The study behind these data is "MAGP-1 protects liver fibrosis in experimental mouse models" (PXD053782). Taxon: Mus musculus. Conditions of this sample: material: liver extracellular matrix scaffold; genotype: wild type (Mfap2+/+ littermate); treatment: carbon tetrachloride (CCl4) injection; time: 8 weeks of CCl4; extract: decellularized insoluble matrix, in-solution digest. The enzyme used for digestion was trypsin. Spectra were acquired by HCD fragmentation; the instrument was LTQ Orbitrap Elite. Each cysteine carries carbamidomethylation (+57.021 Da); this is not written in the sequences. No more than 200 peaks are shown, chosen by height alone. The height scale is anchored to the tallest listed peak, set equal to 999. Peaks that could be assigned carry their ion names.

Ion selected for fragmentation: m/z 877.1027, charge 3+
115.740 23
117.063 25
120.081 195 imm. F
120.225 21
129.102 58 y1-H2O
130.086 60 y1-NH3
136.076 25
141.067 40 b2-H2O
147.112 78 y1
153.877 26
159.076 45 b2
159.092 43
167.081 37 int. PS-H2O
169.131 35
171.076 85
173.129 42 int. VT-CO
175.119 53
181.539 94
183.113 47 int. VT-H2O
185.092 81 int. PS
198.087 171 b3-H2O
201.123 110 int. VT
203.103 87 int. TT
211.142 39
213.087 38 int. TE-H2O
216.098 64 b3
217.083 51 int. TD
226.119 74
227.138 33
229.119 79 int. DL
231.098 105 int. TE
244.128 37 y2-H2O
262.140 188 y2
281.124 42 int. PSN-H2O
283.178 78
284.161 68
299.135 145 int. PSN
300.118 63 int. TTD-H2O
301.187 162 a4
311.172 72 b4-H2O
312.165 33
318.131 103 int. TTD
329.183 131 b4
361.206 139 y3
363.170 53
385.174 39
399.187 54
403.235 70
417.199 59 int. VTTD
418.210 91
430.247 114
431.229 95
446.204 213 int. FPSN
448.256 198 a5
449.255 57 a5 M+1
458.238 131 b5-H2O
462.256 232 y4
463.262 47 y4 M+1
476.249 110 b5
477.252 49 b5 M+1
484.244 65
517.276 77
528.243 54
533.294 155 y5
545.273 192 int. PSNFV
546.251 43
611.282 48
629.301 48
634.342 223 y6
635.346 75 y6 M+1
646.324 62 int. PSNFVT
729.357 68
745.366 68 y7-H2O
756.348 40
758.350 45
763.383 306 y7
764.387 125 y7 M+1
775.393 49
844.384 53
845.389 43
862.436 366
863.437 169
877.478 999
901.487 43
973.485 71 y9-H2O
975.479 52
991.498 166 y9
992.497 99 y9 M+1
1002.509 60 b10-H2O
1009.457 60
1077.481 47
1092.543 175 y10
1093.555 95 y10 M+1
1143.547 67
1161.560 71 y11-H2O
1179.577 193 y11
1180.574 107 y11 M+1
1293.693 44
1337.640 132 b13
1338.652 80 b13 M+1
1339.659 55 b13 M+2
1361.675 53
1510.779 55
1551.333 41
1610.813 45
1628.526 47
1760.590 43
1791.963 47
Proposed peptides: {"GTGLFPSNFVTTDLSTEVETATVDK": 0.99}
Molecular formula: C115H181N27O43
Monoisotopic mass: 2628.2807 Da
Precursor mass error: +2.1 ppm
Intensity explained: 60%
Cleavages seen: 15 of 24
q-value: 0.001